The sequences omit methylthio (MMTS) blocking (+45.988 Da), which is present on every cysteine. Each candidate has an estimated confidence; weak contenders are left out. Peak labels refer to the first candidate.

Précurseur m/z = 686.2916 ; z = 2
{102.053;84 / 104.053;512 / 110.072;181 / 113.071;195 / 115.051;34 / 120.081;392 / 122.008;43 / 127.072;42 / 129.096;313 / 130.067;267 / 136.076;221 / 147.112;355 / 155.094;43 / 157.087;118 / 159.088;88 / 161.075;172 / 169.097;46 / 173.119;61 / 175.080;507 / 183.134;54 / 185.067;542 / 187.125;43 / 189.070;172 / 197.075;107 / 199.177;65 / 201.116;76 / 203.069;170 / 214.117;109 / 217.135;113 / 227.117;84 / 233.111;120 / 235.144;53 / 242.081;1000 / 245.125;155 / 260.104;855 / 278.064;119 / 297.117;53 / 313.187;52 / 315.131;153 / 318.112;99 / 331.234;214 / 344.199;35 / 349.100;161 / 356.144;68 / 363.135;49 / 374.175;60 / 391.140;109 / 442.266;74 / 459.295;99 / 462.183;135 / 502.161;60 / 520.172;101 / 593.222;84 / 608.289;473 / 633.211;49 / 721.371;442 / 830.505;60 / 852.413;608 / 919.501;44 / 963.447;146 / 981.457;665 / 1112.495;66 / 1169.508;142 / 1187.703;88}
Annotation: y1 147.11, y3 331.23, y4 459.30, y5 608.29, y6 721.37, y7 852.41, y8 981.46, y9 1112.50, y10 1169.51, b2 203.07, b5 520.17, y4-NH3 442.27, y8-H2O 963.45, b3-H2O 242.08, b5-H2O 502.16, b6-H2O 633.21, internal-GM-CO 161.08, internal-GM 189.07, internal-CQ 278.06, internal-QAL 313.19, internal-GME 318.11, internal-CQA 349.10, internal-EML 374.18, internal-LCQA 462.18, E immonium 102.05, M immonium 104.05
Interpretation: DSGMEMLCQALK
Estimated probability: 99%
Alternative assignments: none
Modifications: only the fixed ones | Elemental formula: C54H94N14O19S4 | Theoretical neutral mass: 1370.5703 Da | Precursor mass error: -1.2 ppm | Share of listed intensity explained: 52% | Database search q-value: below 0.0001 | Neutral mass: 1370.569 Da | Residues the ladder does not order: D1-S2, A10-L11

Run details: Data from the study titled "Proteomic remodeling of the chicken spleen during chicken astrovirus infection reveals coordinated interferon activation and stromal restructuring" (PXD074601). Sample organism: Gallus gallus. Experimental condition: strain: specific-pathogen-free White Leghorn; material: spleen; time: 4 days post-infection. The proteins had been digested by trypsin. Measured on Q Exactive.